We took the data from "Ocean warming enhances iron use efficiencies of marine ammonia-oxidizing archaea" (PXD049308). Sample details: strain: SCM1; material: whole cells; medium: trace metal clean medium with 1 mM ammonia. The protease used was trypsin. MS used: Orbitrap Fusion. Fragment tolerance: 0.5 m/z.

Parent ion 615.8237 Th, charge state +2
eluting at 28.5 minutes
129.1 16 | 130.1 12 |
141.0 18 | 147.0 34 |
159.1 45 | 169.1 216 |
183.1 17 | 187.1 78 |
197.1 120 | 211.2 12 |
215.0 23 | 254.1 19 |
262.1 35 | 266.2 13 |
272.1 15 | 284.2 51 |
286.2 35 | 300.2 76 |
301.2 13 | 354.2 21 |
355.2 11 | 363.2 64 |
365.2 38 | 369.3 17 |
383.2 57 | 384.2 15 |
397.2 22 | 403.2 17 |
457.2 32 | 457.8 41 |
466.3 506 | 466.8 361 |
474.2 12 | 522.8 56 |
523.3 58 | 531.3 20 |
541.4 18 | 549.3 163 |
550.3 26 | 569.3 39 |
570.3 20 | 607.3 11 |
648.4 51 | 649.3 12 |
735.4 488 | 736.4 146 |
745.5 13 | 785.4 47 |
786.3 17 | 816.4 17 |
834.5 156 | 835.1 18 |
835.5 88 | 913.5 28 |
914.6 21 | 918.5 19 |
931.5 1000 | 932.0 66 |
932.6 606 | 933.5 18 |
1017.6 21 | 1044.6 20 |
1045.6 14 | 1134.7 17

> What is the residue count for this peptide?
A total of 11 residues.

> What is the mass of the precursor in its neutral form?
The calculation (m/z − 1.00728) × 2 returns 1229.633 Da.

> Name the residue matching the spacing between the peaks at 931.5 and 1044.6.
Observed difference: 113.1. Matching residue: leucine or isoleucine (L/I). Residue mass: 113.1.

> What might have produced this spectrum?
ADIPVSVWTDK (confidence 0.99)

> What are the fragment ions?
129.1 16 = n/a | 130.1 12 = n/a |
141.0 18 = n/a | 147.0 34 = y1 |
159.1 45 = n/a | 169.1 216 = b2-H2O |
183.1 17 = n/a | 187.1 78 = b2 |
197.1 120 = n/a | 211.2 12 = n/a |
215.0 23 = n/a | 254.1 19 = n/a |
262.1 35 = y2 | 266.2 13 = n/a |
272.1 15 = n/a | 284.2 51 = n/a |
286.2 35 = n/a | 300.2 76 = b3 |
301.2 13 = n/a | 354.2 21 = n/a |
355.2 11 = n/a | 363.2 64 = y3 |
365.2 38 = n/a | 369.3 17 = n/a |
383.2 57 = n/a | 384.2 15 = n/a |
397.2 22 = b4 | 403.2 17 = n/a |
457.2 32 = y8-H2O^2+ | 457.8 41 = n/a |
466.3 506 = y8^2+ | 466.8 361 = n/a |
474.2 12 = n/a | 522.8 56 = y9^2+ |
523.3 58 = n/a | 531.3 20 = y4-H2O |
541.4 18 = n/a | 549.3 163 = y4 |
550.3 26 = y4 13C | 569.3 39 = n/a |
570.3 20 = n/a | 607.3 11 = n/a |
648.4 51 = y5 | 649.3 12 = y5 13C |
735.4 488 = y6 | 736.4 146 = y6 13C |
745.5 13 = n/a | 785.4 47 = n/a |
786.3 17 = n/a | 816.4 17 = n/a |
834.5 156 = y7 | 835.1 18 = n/a |
835.5 88 = n/a | 913.5 28 = y8-H2O |
914.6 21 = n/a | 918.5 19 = n/a |
931.5 1000 = y8 | 932.0 66 = n/a |
932.6 606 = n/a | 933.5 18 = n/a |
1017.6 21 = n/a | 1044.6 20 = y9 |
1045.6 14 = y9 13C | 1134.7 17 = n/a

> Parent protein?
PEFG-CTERM sorting domain-containing protein (Nmar_0343, A9A455), residues 51 to 61.

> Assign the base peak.
It is y8 at m/z 931.5: the last 8 residues (PVSVWTDK), charge 1+.

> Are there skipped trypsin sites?
The peptide contains none.

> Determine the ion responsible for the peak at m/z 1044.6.
m/z 1044.6 = y9; the last 9 residues (IPVSVWTDK), charge 1+.